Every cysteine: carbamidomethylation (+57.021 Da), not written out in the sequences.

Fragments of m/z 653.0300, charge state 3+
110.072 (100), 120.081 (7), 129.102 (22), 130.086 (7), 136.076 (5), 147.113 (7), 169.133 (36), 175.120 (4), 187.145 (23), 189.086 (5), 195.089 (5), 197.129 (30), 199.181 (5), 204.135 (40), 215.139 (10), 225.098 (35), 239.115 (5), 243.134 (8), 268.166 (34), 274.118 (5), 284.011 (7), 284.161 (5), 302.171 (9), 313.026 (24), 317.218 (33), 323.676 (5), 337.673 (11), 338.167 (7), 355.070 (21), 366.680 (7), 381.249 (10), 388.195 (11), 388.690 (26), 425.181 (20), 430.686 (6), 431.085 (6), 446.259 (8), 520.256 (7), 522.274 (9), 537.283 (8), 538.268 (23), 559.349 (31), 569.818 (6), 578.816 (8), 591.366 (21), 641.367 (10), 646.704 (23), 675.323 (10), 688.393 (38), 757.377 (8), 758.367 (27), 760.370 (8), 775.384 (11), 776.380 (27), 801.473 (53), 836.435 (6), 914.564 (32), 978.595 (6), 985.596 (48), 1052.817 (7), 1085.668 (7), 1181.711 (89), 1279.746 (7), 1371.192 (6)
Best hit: HSAQ[Deamidated]IHTPVAIIELELGK, almost certain, 99%
Modified residues: deamidation on Q4
Monoisotopic mass: 1956.0680 Da
Mass error: +0.1 ppm
Bonds covered: 14 of 17
Source protein: COMM domain-containing protein 1 (COMMD1, Q8N668)
Residues: 134-151
Protein's organism: Homo sapiens
Peak labels: H immonium 110.072, y11 1181.711, y7 801.473, y9 985.596, y2 204.135, y6 688.393, internal-PV-CO 169.133, b2 225.098, internal-PVA 268.166, y3 317.218, y8 914.564, y5 559.349, internal-PV 197.129, b7-H2O 758.367, b7 776.380, b7(2+) 388.690, b5 538.268, y1-H2O 129.102, y11(2+) 591.366, b4 425.181, internal-PVAI 381.249, internal-Q[Deamidated]I-CO 215.139, b6 675.323, b10(2+) 522.274, internal-Q[Deamidated]I 243.134, y4 446.259, b11(2+) 578.816, y1 147.113, b5-H2O 520.256, y1-NH3 130.086, b6(2+) 338.167, b11-H2O(2+) 569.818, internal-HT 239.115

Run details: Biological source: Homo sapiens. Proteolytic enzyme: trypsin. Fragmentation method: HCD.